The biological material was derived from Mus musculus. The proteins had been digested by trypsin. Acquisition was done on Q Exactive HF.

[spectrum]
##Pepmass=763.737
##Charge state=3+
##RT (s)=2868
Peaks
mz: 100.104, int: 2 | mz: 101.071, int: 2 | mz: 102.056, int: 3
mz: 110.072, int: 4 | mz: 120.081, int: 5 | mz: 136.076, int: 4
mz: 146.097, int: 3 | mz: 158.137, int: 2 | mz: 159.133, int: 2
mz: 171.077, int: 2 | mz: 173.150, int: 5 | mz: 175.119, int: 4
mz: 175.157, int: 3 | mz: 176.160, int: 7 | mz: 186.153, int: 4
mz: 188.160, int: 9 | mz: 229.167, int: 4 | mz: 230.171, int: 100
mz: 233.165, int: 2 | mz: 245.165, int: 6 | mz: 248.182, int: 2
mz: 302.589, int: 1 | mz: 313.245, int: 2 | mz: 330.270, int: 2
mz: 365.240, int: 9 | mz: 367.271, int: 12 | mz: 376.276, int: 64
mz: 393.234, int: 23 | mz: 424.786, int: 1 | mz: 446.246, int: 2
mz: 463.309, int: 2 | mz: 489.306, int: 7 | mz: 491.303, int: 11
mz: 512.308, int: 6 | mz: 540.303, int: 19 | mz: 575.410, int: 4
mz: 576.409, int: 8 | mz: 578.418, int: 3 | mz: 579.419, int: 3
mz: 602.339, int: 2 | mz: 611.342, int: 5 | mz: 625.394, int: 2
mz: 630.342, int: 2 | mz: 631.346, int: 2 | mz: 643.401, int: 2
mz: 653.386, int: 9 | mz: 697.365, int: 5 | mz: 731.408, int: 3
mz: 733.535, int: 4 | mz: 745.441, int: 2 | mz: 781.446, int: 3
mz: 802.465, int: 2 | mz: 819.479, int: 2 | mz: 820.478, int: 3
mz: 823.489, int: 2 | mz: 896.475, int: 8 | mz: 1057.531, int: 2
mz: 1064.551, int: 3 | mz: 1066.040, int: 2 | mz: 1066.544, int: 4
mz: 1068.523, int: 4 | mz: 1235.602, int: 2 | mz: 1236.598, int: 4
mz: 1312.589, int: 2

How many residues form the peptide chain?
The peptide has 13 residues.

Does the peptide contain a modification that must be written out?
Yes. Present: a TMT 6/10/11-plex tag on the N-terminus, a TMT 6/10/11-plex tag on K12 and a TMT 6/10/11-plex tag on K13.

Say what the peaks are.
Imm-Q (101.071) | Imm-E (102.056) | Imm-F (120.081) | Imm-Y (136.076) | intact tag (230.171) | a1 (365.240) | y2(2+) (367.271) | y1 (376.276) | b1 (393.234) | y3(2+) (424.786) | y4(2+) (489.306) | a2 (512.308) | b2 (540.303) | y6-18(2+) (602.339) | y6(2+) (611.342) | a3 (625.394) | b3 (653.386) | y8(2+) (697.365) | y2 (733.535) | b4 (781.446) | b5 (896.475) | b7 (1068.523) | b9 (1312.589)

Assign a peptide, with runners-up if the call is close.
[TMT6plex]-YFIQDGDEDEDK[TMT6plex]K[TMT6plex] 0.99

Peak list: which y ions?
y1, y2, y3, y4, y6 and y8.

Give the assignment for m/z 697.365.
That's y8(2+) at m/z 697.365, in other words the last 8 residues (GDEDEDKK), charge 2+.

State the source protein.
Protein ATP1B4 (Atp1b4, Q99ME6), residues 205 to 217.